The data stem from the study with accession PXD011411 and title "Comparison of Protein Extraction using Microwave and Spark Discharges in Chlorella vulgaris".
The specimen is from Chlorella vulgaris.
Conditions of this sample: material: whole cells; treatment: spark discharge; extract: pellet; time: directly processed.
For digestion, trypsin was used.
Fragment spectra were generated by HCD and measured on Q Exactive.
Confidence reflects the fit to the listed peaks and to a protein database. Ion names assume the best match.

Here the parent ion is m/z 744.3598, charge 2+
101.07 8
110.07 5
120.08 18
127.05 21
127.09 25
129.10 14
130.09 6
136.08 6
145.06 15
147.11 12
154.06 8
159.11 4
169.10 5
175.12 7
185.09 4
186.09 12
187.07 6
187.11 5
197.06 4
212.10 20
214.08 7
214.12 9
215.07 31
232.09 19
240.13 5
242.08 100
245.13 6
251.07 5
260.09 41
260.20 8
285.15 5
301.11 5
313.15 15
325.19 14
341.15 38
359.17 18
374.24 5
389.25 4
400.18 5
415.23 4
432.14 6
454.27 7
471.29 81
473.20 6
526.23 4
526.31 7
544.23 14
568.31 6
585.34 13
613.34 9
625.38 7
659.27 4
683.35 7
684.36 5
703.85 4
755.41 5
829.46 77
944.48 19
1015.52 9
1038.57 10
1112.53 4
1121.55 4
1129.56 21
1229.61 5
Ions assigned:
y1+ +K	147.11
y2+ +L	260.20
y3+ +N	374.24
y4+ +P	471.29
y5+ +N	585.34
y7+ +PF	829.46
y7++	415.23
y8+ +D	944.48
y9+ +A	1015.52
y10+ +N	1129.56
b2+ +(cam)-DS	260.09
b4+ +VN	473.20
b5+ +A	544.23
b6+ +D	659.27
y1-H2O+	129.10
y1-NH3+	130.09
y4-NH3+	454.27
y5-NH3+	568.31
y10-NH3+	1112.53
b2-H2O+	242.08
b3-H2O+	341.15
b5-H2O+	526.23
a1+	145.06
a2+	232.09
int SV-CO	159.11
int SV-H2O	169.10
int NA	186.09
int AD	187.07
int SV	187.11
int NP	212.10
int VN	214.12
int PF	245.13
int VNA	285.15
int NAD	301.11
int PNL	325.19
int PFN	359.17
int VNAD	400.18
int PFNPNL	683.35
F immonium	120.08
Match: (cam)-DSVNADPFNPNLK
Confidence: moderate, 70%
Also possible: none in contention